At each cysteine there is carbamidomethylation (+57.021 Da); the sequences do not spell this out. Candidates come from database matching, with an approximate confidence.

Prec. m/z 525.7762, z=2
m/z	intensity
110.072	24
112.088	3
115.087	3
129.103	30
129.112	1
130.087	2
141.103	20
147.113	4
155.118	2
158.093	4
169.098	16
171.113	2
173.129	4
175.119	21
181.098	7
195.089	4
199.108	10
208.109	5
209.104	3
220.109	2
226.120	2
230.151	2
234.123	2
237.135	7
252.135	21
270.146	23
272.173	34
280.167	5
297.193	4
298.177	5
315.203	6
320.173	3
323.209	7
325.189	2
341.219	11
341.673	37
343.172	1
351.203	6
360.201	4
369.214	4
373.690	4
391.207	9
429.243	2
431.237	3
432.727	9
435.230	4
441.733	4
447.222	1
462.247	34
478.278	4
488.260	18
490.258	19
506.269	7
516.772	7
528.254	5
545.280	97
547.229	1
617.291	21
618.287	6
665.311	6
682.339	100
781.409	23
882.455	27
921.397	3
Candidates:
#1 APTVHGGAGGAR	near certain
Modified residues: none | Chemical formula: C43H71N17O14 | Calculated monoisotopic mass: 1049.5366 Da | Share of listed intensity explained: 75% | Cleavages seen: 9 of 11 | Species: Homo sapiens | Precursor neutral mass: 1049.538 Da
Fragment assignments:
y1 +R: 175.119
y4 +GGA: 360.201
y5 +A: 431.237
y6 +G: 488.260
y7 +G: 545.280
y8 +H: 682.339
y8++: 341.673
y9 +V: 781.409
y9++: 391.207
y10 +T: 882.455
y10++: 441.733
y11++ +P: 490.258
b2 +AP: 169.098
b3 +T: 270.146
b4 +V: 369.214
b5 +H: 506.269
y1-NH3: 158.093
y4-NH3: 343.172
y7-NH3: 528.254
y8-NH3: 665.311
y10-H2O++: 432.727
b3-H2O: 252.135
b4-H2O: 351.203
a2: 141.103
a4: 341.219
a5: 478.278
precursor-H2O++: 516.772
PT-CO internal: 171.113
PT-H2O internal: 181.098
HG internal: 195.089
PT internal: 199.108
VH internal: 237.135
PTV-H2O internal: 280.167
PTV internal: 298.177
imm H: 110.072
imm R-NH3: 112.088
imm R: 129.112

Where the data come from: This sample is of Homo sapiens origin. Recorded for this sample: material: cell line; strain: PEO1. Protease for the digest: trypsin. The experiment used HCD for fragmentation.